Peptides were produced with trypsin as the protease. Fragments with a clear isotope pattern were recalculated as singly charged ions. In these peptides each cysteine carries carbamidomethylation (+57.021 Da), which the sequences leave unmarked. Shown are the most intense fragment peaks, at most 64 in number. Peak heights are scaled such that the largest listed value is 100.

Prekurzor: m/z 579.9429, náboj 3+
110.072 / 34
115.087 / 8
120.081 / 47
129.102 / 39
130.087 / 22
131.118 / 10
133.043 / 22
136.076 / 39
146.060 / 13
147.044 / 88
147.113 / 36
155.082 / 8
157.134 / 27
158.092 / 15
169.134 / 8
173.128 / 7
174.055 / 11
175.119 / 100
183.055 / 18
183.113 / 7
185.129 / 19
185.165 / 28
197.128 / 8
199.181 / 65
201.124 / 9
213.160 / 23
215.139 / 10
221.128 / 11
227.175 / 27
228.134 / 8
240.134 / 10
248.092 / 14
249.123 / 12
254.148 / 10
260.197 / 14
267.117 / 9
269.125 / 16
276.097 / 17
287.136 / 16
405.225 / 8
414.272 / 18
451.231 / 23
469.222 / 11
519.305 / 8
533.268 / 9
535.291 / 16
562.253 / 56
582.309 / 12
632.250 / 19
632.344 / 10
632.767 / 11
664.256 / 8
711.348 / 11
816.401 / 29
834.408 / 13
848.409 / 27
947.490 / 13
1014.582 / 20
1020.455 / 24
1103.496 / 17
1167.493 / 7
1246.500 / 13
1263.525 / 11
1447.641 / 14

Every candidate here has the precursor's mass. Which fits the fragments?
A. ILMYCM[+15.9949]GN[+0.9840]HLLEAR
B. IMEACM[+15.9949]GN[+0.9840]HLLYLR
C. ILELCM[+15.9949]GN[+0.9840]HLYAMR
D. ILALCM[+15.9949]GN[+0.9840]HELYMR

Choose D, ILALCM[+15.9949]GN[+0.9840]HELYMR. Ion types: b and y; matched: 2 for A, 1 for B, 2 for C and 8 for D.

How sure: very likely
Peak identities:
| m/z | ion |
|---|---|
| 110.072 | imm(H) |
| 133.043 | imm(C(cam)) |
| 136.076 | imm(Y) |
| 158.092 | y1-NH3 |
| 175.119 | y1 |
| 199.181 | a2 |
| 227.175 | b2 |
| 469.222 | y3 |
| 582.309 | y4 |
| 711.348 | y5 |
| 848.409 | y6 |
| 1020.455 | y8 |
| 1103.496 | y9-CH4SO |
| 1167.493 | y9 |
| 1263.525 | y10-CH4SO |
| 1447.641 | y12-CH4SO |